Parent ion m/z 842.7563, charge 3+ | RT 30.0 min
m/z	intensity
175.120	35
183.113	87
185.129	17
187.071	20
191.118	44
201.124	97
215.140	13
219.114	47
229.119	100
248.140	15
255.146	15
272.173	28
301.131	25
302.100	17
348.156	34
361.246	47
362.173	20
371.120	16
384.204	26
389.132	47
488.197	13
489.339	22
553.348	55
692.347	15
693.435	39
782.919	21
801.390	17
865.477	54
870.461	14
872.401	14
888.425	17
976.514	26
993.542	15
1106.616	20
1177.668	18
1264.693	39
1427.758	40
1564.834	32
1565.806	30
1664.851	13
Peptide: LDSGEDVFVHYSALQGDGFKTLK
Estimated confidence: very high
Modifications: none; Calculated mass: 2525.2438 Da; Precursor mass error: +1.3 ppm; Matched intensity: 60%; Bonds covered: 11 of 22; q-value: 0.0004; From protein: DNA-binding transcriptional repressor (cspE, A0A0K2GBE9); Position in protein: 21-43; Taxon: Nitrospira moscoviensis; Residues the ladder does not order: L1-D2, S3-V9, G16-D17, G18-F19, T21-K23
Labelled peaks: y3 at 361.246 | y4 at 489.339 | y6 at 693.435 | y8 at 865.477 | y9 at 993.542 | y10 at 1106.616 | y11 at 1177.668 | y12 at 1264.693 | y13 at 1427.758 | y14 at 1564.834 | y14++ at 782.919 | b2 at 229.119 | y9-NH3 at 976.514 | a2 at 201.124 | int AL at 185.129 | int GE at 187.071 | int TL at 215.140 | int HY at 301.131 | int GED at 302.100 | int DVF at 362.173 | int FVH at 384.204 | int DSGE at 389.132

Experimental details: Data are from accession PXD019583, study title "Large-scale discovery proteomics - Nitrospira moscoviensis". The material is from Nitrospira moscoviensis. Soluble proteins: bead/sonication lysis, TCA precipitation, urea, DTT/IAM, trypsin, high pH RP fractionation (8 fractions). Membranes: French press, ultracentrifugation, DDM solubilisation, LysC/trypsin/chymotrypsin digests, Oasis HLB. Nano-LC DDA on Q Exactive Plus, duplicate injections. Experimental condition: strain: M-1; genome: NZ_CP011801.1; material: cells; medium: NOB mineral salts medium with nitrite; setting: membrane bioreactor, steady state; extract: membrane protein fraction (DDM solubilised). Proteins were digested with trypsin.